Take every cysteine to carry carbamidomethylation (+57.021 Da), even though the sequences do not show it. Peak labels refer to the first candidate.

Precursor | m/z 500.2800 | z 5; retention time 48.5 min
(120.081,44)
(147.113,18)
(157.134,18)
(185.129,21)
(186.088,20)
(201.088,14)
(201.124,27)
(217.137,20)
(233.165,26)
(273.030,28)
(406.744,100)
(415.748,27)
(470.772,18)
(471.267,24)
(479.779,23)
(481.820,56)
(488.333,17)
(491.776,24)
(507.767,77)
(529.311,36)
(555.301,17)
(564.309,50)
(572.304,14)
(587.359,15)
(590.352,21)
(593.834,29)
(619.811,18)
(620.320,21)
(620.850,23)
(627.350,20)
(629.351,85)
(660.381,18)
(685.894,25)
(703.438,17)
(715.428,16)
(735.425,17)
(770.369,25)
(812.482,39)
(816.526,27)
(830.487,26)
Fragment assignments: 406.744: y8-H2O++; 629.351: y12++; 507.767: b8++; 564.309: b9++; 812.482: y8-H2O+; 529.311: y10++; 593.834: y11++; 415.748: y8++; 830.487: y8+; 685.894: y13++; 471.267: y9-NH3++; 620.850: b10++; 479.779: y9++; 185.129: internal LA; 186.088: internal QG; 157.134: internal LA-CO; 470.772: y9-H2O++; 147.113: y1+; 660.381: y6+; 555.301: b9-H2O++; 488.333: y4+; 201.088: internal AE
Match: RKLEETQELLAEVQGLGDGKRK, probability 90%
PTMs: none; Formula: C106H185N33O36; Calculated monoisotopic mass: 2496.3660 Da; Precursor mass error: -1.0 ppm; Share of listed intensity explained: 62%; Bond coverage: 10 of 21; Protein: Pleckstrin homology domain-containing family O member 1 (PLEKHO1, Q53GL0); Location: 314-335; Species: Homo sapiens; Precursor neutral mass: 2496.364 Da; Order not shown by the fragments: R1-E8, G15-L16, G17-D18, G19-R21

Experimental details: Organism(s): Homo sapiens. The fragments were produced by HCD.